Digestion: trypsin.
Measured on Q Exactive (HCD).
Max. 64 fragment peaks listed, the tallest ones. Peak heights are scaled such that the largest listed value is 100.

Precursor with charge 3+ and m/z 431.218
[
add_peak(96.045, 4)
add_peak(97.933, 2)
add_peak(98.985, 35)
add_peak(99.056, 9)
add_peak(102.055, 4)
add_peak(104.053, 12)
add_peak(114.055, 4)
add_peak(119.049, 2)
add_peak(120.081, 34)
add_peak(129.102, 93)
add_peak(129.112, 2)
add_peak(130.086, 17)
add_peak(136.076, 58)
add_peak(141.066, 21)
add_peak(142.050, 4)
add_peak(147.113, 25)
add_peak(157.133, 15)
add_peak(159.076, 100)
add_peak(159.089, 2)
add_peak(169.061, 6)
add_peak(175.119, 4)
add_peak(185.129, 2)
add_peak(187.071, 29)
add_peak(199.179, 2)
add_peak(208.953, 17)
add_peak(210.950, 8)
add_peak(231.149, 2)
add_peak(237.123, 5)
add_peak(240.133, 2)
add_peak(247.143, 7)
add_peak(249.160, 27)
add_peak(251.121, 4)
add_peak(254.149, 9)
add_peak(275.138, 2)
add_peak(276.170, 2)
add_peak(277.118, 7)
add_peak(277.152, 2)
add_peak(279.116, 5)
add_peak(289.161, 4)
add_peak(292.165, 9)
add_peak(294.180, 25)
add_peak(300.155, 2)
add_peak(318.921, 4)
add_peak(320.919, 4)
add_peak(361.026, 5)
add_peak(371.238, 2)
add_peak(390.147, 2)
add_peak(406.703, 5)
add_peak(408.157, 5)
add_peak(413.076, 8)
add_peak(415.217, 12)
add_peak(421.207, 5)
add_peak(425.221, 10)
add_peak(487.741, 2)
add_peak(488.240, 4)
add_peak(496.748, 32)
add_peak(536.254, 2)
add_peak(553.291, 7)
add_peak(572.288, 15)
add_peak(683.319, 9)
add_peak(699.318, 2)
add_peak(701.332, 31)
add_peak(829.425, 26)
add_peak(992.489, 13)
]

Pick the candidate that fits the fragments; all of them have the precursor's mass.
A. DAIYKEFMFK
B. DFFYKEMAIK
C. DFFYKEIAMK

A, peptide DAIYKEFMFK.

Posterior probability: 99%
Labelled peaks: 159.076 (a2) | 129.102 (y1-18) | 136.076 (imm(Y)) | 120.081 (imm(F)) | 496.748 (y7^2+) | 701.332 (y5) | 187.071 (b2) | 829.425 (y6) | 294.180 (y2) | 147.113 (y1) | 130.086 (y1-17) | 572.288 (y4) | 157.133 (int AI-28) | 992.489 (y7) | 104.053 (imm(M)) | 415.217 (y6^2+) | 425.221 (y3) | 292.165 (int YK) | 683.319 (y5-18) | 277.118 (int EF) | 553.291 (y8^2+) | 169.061 (b2-18) | 279.116 (int FM) | 421.207 (int YKE) | 408.157 (int EFM) | 406.703 (y6-17^2+) | 251.121 (int FM-28) | 488.240 (y7-17^2+) | 102.055 (imm(E)) | 536.254 (int KEFM) | 277.152 (y2-17) | 276.170 (y2-18) | 185.129 (int AI) | 300.155 (b3) | 487.741 (y7-18^2+) | 390.147 (int EFM-18)